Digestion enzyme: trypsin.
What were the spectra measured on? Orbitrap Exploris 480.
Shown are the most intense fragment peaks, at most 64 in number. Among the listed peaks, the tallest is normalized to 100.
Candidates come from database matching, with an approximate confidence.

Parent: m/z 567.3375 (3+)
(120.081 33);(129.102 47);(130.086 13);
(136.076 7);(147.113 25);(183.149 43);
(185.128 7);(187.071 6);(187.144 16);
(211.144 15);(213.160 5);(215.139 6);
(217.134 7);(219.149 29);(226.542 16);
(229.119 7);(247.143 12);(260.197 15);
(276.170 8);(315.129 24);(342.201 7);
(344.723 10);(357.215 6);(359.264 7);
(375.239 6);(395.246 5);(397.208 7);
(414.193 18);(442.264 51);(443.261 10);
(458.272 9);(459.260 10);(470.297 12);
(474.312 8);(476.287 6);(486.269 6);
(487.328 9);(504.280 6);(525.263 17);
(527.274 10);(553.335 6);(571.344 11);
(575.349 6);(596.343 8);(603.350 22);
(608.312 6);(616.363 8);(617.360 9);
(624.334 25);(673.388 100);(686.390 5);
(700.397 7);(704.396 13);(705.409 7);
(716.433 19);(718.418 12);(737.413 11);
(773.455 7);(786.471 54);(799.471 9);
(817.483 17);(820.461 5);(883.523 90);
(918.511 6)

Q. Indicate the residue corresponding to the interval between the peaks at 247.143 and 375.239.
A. The match is lysine (K): gap 128.096, residue mass 128.095.

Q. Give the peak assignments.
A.
y1 147.113
y2 260.197
y3 359.264
y4 487.328
y5 616.363
y6 673.388
y7 786.471
y8 883.523
y8++ 442.264
b2 247.143
b3 375.239
b4 474.312
b5 603.350
b6 716.433
b7 817.483
y1-H2O 129.102
y1-NH3 130.086
y4-NH3 470.297
b7-H2O 799.471
a2 219.149
int. PL-CO 183.149
int. GE 187.071
int. IT-CO 187.144
int. PL 211.144
int. VI 213.160
int. IT 215.139
int. VE 229.119
int. FK 276.170
int. GEQ 315.129
int. VEI 342.201
int. KVE 357.215
int. PLGE 397.208
int. FKVE 504.280
int. PLGEQ 525.263
int. PLGEQV 624.334
imm(F) 120.081

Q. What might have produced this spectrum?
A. VFKVEITPLGEQVIK
Confidence: 0.99
Lower-ranked matches: none found

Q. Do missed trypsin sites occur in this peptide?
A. 1, located after K3.

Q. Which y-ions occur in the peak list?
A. y1, y2, y3, y4, y5, y6, y7 and y8.

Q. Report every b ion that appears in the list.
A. b2, b3, b4, b5, b6 and b7.

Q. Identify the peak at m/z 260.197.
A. m/z 260.197: y2, the last 2 residues (IK), charge 1+.